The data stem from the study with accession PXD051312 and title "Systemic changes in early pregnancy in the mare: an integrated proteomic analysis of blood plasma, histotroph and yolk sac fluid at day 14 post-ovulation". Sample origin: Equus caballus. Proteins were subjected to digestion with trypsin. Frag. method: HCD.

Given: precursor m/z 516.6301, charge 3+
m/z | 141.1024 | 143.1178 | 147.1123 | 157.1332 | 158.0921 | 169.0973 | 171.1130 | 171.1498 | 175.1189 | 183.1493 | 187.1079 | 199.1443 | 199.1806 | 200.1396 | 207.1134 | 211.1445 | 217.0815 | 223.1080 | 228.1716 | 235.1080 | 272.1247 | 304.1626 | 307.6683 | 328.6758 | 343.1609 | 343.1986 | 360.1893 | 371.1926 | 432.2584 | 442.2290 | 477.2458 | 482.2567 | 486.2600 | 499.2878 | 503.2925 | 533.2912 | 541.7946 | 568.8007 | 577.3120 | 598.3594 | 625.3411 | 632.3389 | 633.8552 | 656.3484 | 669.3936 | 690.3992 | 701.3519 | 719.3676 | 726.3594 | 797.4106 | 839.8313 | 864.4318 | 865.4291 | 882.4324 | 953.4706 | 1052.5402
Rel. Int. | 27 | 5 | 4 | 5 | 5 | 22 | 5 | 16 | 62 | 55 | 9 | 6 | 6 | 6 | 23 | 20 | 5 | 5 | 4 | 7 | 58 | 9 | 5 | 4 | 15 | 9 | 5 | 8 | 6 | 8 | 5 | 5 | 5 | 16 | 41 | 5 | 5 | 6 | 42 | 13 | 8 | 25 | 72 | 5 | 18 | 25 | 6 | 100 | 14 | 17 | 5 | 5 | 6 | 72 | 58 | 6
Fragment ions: 175.1189 -> y1 +R | 726.3594 -> y6 | 541.7946 -> y9^2+ +VTR | 577.3120 -> y10^2+ +A | 633.8552 -> y11^2+ +I | 690.3992 -> y12^2+ +I | 169.0973 -> b2 +AP | 158.0921 -> y1-NH3 | 568.8007 -> y10-NH3^2+ | 625.3411 -> y11-NH3^2+ | 141.1024 -> a2
Candidate: APIIAVTRNHQTAR
Confidence: probable, 90%
Mods: none
Precursor mass error: -0.5 ppm
Share of listed intensity explained: 28%
Bonds covered: 6 of 13
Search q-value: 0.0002
Residues the ladder does not order: A1-P2, V6-R8, N9-A13
Probably co-isolated: KVVGDVAYSEAKER (3+), giving 228.1716 -> b2 | 304.1626 -> y2 | 432.2584 -> y3 | 499.2878 -> b5 | 503.2925 -> y4 | 598.3594 -> b6 | 632.3389 -> y5 | 669.3936 -> b7 | 719.3676 -> y6 | 882.4324 -> y7 | 953.4706 -> y8 | 1052.5402 -> y9